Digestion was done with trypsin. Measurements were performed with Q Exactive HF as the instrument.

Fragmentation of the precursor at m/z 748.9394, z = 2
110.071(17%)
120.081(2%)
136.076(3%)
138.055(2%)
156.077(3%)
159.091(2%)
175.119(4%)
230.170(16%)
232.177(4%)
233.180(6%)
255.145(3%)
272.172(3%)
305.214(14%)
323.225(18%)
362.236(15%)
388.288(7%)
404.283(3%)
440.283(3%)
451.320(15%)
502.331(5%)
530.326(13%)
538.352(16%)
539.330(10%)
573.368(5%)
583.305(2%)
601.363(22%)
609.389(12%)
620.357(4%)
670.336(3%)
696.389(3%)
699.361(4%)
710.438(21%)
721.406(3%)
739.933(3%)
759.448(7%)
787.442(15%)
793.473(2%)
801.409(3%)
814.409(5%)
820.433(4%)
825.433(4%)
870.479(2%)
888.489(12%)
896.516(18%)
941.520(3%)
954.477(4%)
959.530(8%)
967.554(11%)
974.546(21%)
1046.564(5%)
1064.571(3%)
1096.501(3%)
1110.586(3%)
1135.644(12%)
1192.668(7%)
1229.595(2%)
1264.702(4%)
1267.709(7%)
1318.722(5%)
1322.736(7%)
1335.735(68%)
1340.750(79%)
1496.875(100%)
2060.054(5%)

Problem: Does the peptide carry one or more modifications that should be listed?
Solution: Yes - a TMTpro tag on the N-terminus and a TMTpro tag on K9.

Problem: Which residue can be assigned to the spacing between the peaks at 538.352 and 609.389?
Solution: For a gap of 71.037, the match is alanine (A), with residue mass 71.037.

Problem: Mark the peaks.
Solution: 159.091 = imm(W) | 305.214 = intact tag | 362.236 = b1 | 451.320 = y1 | 502.331 = a3 | 530.326 = b3 | 538.352 = y2 | 573.368 = a4 | 601.363 = b4 | 609.389 = y3 | 710.438 = y4 | 739.933 = precursor-H2O++ | 759.448 = a5 | 787.442 = b5 | 870.479 = b6-H2O | 888.489 = b6 | 896.516 = y5 | 941.520 = b7-H2O | 959.530 = b7 | 967.554 = y6 | 1046.564 = b8 | 1135.644 = y8 | 1496.875 = precursor

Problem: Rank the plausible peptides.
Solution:
1. (tmtpro)-GPAAWTASK(tmtpro): 99%

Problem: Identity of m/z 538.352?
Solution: That's y2 at m/z 538.352, in other words the last 2 residues (SK), charge 1+.

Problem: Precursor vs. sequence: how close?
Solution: Theoretical m/z 748.9395; mass error -0.1 ppm.